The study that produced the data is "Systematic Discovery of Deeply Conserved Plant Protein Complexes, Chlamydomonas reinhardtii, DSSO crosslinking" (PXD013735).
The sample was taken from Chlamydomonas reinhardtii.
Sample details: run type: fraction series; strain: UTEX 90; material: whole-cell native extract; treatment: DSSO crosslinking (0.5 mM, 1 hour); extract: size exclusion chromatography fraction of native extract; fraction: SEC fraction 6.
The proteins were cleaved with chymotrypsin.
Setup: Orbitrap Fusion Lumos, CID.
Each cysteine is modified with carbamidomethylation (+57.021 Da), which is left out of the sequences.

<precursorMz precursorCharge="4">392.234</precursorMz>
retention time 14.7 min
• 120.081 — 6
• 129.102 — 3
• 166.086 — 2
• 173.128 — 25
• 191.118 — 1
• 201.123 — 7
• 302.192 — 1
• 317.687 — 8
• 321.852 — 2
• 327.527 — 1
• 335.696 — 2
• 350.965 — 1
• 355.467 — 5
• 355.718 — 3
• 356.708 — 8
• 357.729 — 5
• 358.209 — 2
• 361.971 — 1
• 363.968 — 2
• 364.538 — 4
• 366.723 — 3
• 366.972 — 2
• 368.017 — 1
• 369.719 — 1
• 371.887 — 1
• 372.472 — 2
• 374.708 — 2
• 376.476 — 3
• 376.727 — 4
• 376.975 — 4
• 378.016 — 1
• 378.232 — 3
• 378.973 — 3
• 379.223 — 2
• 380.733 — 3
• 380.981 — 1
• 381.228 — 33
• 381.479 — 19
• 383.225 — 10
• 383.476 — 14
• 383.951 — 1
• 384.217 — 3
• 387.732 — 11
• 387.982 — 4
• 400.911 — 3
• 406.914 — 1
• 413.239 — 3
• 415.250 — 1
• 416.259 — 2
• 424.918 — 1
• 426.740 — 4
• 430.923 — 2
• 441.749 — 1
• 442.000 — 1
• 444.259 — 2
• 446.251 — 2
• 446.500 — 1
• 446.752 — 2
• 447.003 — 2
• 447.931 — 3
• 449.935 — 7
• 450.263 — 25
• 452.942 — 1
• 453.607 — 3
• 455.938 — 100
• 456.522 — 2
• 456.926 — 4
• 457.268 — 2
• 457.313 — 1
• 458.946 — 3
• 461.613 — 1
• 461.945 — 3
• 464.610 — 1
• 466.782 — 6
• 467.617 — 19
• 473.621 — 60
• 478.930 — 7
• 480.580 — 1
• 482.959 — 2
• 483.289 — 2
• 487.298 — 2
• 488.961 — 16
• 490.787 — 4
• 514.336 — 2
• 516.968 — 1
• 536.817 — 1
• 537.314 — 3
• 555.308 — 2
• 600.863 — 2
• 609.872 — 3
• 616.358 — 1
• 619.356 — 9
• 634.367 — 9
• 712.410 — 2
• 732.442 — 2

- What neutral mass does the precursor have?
  It is 1564.907 Da, since (m/z − 1.00728) × 4 gives that value.

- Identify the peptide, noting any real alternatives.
  TVKKEKAFPSRKF
Estimated probability: 99%

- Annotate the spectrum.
  immonium F = 120.081, y1 = 166.086, a2 = 173.128, b2 = 201.123, y5^2 = 317.687, y8^3 = 327.527, b6^2 = 357.729, y12^4 = 366.972, prec-H2O^4 = 387.732, prec-NH3^4 = 387.982, y10^3 = 413.239, b11^3 = 424.918, y7^2 = 426.740, internal KAFP = 444.259, y11^3 = 455.938, b4 = 457.313, b8^2 = 466.782, b12^3 = 467.617, y12^3 = 488.961, y8^2 = 490.787, internal KKEK = 514.336, y4 = 537.314, y9^2 = 555.308, y5-H2O = 616.358, y10^2 = 619.356, y5 = 634.367